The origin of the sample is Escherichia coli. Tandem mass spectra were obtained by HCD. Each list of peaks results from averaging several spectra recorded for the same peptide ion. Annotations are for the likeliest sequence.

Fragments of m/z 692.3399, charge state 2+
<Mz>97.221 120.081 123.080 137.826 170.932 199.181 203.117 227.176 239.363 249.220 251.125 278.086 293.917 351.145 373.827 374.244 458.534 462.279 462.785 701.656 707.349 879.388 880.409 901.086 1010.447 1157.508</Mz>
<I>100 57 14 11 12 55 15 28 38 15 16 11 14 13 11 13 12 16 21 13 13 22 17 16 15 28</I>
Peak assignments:
mz,ion
120.081,immonium F
199.181,a2
227.176,b2
374.244,b3
707.349,y6
1010.447,y9
1157.508,y10
First choice: LLFMGN[Deamidated]EFAQGR
Confidence in the match: highly likely
Other possibilities: none close
Mods: deamidation on N6
Formula: C62H94N16O18S
Theoretical neutral mass: 1382.6653 Da
Intensity explained: 35%
Protein: 1,4-alpha-glucan branching enzyme GlgB (glgB, P07762)
Location: 565-576
Organism: Escherichia coli